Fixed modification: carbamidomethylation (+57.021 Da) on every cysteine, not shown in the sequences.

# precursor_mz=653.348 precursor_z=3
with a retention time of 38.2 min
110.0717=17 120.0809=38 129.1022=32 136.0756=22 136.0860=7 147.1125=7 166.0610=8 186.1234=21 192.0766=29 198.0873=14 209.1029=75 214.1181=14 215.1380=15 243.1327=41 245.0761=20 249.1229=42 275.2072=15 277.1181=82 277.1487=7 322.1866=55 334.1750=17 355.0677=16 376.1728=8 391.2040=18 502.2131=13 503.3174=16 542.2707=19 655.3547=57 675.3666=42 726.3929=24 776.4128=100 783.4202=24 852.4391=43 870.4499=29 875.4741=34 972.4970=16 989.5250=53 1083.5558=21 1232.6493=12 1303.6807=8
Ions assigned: 147.1125 -> y1 +K, 275.2072 -> y2 +K, 503.3174 -> y4 +EV, 675.3666 -> y6 +GD, 776.4128 -> y7 +T, 875.4741 -> y8 +V, 989.5250 -> y9 +N, 1232.6493 -> y12 +GSV, 1303.6807 -> y13 +A, 209.1029 -> b2 +AH, 322.1866 -> b3 +L, 542.2707 -> b5 +YG, 655.3547 -> b6 +I, 726.3929 -> b7 +A, 783.4202 -> b8 +G, 870.4499 -> b9 +S, 1083.5558 -> b11 +VN, 129.1022 -> y1-H2O, 972.4970 -> y9-NH3, 852.4391 -> b9-H2O, 186.1234 -> internal-VN-CO, 214.1181 -> internal-VN, 245.0761 -> internal-DE, 334.1750 -> internal-LYG, 110.0717 -> imm. H, 136.0756 -> imm. Y
Peptide: AHLYGIAGSVNVTGDEVKK
How sure: secure
PTMs: none
Share of listed intensity explained: 70%

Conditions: The sample was taken from Homo sapiens. Fragmentation method: HCD.